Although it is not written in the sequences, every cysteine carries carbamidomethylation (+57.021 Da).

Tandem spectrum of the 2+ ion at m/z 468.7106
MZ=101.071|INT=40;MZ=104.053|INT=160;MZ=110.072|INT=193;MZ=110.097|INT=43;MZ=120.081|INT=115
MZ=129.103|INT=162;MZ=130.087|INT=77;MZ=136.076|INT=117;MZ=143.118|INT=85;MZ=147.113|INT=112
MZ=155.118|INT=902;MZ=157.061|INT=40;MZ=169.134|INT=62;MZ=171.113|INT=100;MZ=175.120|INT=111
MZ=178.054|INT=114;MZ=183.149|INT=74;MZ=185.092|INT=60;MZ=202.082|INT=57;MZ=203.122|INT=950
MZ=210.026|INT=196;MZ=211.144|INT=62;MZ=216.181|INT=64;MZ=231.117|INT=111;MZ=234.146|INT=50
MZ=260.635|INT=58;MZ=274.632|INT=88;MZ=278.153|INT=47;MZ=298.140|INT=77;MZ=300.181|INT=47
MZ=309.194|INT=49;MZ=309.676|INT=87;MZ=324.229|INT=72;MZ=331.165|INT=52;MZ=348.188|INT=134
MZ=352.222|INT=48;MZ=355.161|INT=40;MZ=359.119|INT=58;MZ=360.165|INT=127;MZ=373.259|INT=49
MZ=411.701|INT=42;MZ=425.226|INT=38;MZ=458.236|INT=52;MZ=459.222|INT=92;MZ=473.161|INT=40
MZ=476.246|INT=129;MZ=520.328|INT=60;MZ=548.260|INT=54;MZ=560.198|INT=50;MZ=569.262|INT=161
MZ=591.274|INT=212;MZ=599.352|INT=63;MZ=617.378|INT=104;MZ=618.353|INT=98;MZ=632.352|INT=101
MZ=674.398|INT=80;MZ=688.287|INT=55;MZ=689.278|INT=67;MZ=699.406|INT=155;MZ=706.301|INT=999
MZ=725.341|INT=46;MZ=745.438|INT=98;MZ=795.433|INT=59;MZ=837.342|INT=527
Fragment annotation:
* 147.113 = y1
* 234.146 = y2
* 348.188 = y3
* 476.246 = y4
* 591.274 = y5
* 706.301 = y6
* 837.342 = y7
* 231.117 = b2
* 129.103 = y1-H2O
* 130.087 = y1-NH3
* 331.165 = y3-NH3
* 458.236 = y4-H2O
* 459.222 = y4-NH3
* 688.287 = y6-H2O
* 689.278 = y6-NH3
* 203.122 = a2
* 202.082 = int(NS)
* 359.119 = int(DDQ)
* 473.161 = int(DDQN)
* 101.071 = imm. Q
* 104.053 = imm. M
Candidate peptides:
  VMDDQNSK [0.99]
Mods: none
Mass error: +5.1 ppm
Explained intensity: 49%
Backbone bonds with an ion: 7 of 7
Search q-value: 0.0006
Taxon: Mus musculus
Stretches of unproven order: none

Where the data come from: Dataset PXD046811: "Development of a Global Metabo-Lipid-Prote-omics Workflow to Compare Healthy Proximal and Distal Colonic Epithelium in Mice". The origin of the sample is Mus musculus. Recorded for this sample: genotype: wild type; health: healthy. Proteins were cut into peptides with trypsin. Peptides were fragmented with HCD and the spectra were recorded on Q Exactive HF-X.